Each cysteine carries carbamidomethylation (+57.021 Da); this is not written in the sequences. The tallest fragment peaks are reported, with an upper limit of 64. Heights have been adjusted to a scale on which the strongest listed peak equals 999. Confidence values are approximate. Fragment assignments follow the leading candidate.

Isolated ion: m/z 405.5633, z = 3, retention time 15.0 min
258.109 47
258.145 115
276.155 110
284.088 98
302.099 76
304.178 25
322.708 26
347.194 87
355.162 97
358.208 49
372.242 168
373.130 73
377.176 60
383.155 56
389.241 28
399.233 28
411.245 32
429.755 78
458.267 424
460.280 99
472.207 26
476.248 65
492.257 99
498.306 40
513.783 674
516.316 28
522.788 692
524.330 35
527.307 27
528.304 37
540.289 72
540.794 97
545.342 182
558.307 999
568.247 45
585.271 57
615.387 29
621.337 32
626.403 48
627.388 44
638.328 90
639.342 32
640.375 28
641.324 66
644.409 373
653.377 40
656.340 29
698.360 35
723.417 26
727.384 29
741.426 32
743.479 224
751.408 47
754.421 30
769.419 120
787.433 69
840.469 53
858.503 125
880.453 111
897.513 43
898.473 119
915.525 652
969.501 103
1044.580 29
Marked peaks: 258.109 -> int(AEG), 258.145 -> y2-H2O, 276.155 -> y2, 284.088 -> int(EGD-H2O), 302.099 -> int(EGD), 322.708 -> y5++, 372.242 -> y6++, 389.241 -> y3, 399.233 -> int(RIE), 429.755 -> y7++, 458.267 -> y8++, 472.207 -> b5, 498.306 -> int(VRIE), 513.783 -> y9-H2O++, 522.788 -> y9++, 545.342 -> y4, 558.307 -> y10++, 626.403 -> y5-H2O, 627.388 -> y5-NH3, 644.409 -> y5, 743.479 -> y6, 858.503 -> y7, 897.513 -> y8-H2O, 915.525 -> y8
Candidate peptides:
1. VAEGDVVRIEK, 99%
Modifications: none; Elemental formula: C52H91N15O18; Precursor mass error: +1.2 ppm; Intensity explained: 70%; Bonds covered: 9 of 10; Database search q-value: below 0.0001; Protein: Large ribosomal subunit protein bL21 (rplU, Q1DC97); Position in protein: 14-24; Organism: Myxococcus xanthus; Precursor neutral mass: 1213.668 Da; Stretches of unproven order: E10-K11

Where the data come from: The sample material stems from Myxococcus xanthus DK 1622. Conditions of this sample: strain: DK1622 background; material: cells. Digested with trypsin. Fragmentation was carried out by HCD, with Orbitrap Exploris 480 as the instrument.